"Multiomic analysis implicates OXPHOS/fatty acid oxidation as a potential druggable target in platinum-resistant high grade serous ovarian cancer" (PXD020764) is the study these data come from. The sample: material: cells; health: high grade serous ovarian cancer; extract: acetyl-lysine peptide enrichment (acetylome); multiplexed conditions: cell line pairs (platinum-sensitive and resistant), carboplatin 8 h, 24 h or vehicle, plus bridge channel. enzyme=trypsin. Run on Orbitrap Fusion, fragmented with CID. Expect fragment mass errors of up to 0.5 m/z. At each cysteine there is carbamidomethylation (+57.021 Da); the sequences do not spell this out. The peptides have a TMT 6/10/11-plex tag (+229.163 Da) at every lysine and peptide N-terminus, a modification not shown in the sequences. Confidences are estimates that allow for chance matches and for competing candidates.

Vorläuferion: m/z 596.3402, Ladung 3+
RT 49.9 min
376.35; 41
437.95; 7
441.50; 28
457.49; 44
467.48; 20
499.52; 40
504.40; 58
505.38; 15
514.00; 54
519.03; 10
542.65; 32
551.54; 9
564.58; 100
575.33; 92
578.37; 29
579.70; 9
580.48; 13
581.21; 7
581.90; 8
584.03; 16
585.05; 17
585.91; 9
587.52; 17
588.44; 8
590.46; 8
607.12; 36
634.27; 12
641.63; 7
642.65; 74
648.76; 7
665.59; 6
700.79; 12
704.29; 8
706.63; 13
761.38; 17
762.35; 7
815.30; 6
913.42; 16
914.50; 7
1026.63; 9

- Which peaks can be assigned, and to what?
  y1 +K (376.35), y2 +Q (504.40), y3 +A (575.33), y4 +E (704.29), y5 +G (761.38), y6(2+) +L (437.95), y9(2+) +ANV (579.70), b7 (913.42), b7(2+) (457.49), b8 +L (1026.63), b8(2+) (514.00), b9(2+) +G (542.65), b10(2+) +E (607.12), b11(2+) +A (642.65), b12(2+) +Q (706.63), precursor-H2O(3+) (590.46), y2 iso1 (505.38), y5 iso1 (762.35), b7 iso1 (914.50)

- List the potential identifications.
  1. PSQSANVLGEAQK (0.99)

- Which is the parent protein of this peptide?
  Immunoglobulin G-binding protein A (spa, P38507, Staphylococcus aureus), residues 72 to 84.

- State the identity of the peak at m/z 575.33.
  Assignment for m/z 575.33: y3, i.e. the last 3 residues (AQK), charge 1+.